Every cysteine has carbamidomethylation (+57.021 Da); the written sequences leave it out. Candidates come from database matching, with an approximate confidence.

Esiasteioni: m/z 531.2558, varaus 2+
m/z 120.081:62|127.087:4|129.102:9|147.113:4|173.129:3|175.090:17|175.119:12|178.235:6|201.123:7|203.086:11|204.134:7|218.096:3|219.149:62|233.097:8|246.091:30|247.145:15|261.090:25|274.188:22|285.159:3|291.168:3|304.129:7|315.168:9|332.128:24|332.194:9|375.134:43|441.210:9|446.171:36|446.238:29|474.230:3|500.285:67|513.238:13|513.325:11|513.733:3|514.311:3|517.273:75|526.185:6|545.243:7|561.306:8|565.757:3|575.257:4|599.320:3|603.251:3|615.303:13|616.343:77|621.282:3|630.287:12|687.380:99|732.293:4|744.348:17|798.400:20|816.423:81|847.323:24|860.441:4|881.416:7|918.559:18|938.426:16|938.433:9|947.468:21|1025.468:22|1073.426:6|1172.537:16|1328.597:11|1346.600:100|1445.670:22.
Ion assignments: {"147.113": "y1", "204.134": "y2", "332.194": "y3", "446.238": "y4", "517.273": "y5", "616.343": "y6", "687.380": "y7", "816.423": "y8", "947.468": "y9", "474.230": "y9²⁺", "246.091": "b2", "375.134": "b3", "446.171": "b4", "545.243": "b5", "129.102": "y1-H2O", "315.168": "y3-NH3", "599.320": "y6-NH3", "218.096": "a2", "233.097": "internal ME-CO", "261.090": "internal ME", "285.159": "internal VAN", "332.128": "internal MEA"}
Peptide matches:
* [+43.0058]-AMEAVANQGK: 90%
Theoretical neutral mass: 1060.4971 Da
Precursor mass error: -0.1 ppm
Organism: Trichoplusia ni
Measured neutral mass: 1060.497 Da

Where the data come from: The study's record names Spodoptera frugiperda and Trichoplusia ni. Sample conditions: strain: High Five; material: cells; extract: tryptic peptides, high pH reversed-phase prefractionated; method: MaxQuant Andromeda peak list, HCD FTMS. Proteins were subjected to digestion with trypsin. Fragment peaks have been charge-reduced to 1+ wherever their charge could be determined.